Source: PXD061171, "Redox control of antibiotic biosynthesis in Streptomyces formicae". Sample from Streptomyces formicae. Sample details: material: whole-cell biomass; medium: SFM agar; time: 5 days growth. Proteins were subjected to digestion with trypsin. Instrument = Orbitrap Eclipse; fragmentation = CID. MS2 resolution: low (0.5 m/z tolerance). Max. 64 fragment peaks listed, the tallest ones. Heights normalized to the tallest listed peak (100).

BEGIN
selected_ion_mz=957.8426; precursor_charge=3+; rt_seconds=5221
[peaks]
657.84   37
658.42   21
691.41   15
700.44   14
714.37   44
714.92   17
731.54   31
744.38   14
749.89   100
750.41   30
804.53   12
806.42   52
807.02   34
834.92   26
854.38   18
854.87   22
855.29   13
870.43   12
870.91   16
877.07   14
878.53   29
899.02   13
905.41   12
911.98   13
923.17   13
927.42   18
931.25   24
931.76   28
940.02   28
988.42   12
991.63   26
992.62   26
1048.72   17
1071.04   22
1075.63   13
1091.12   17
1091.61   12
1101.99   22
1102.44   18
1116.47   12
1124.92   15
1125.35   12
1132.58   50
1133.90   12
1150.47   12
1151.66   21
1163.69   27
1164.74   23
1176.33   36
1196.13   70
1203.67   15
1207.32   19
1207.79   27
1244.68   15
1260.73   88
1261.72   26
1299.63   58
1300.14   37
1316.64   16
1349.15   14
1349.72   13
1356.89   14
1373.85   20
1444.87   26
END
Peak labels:
m/z 691.41: y(6)
m/z 804.53: y(7)
m/z 1075.63: y(10)
m/z 1132.58: y(11)
m/z 1203.67: y(12)
m/z 1260.73: y(13)
m/z 1373.85: y(14)
m/z 1444.87: y(15)
m/z 657.84: b(10)++
m/z 714.37: b(11)++
m/z 749.89: b(12)++
m/z 806.42: b(13)++
m/z 834.92: b(14)++
m/z 870.43: b(15)++
m/z 899.02: b(16)++
m/z 927.42: b(17)++
m/z 1091.12: b(20)++
m/z 1349.15: b(25)++
m/z 1261.72: y(13) isotope
Proposed sequence: [+304.2071]-IAAVGAHC[+57.0215]DDIAIGAGGTLLTAC[+57.0215]LAR (90%)
Calculated monoisotopic mass: 2870.5067 Da
Precursor mass error: -0.3 ppm
Matched intensity: 38%
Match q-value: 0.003
Measured neutral mass: 2870.506 Da
Stretches of unproven order: I1-D10, T18-L19, T21-A25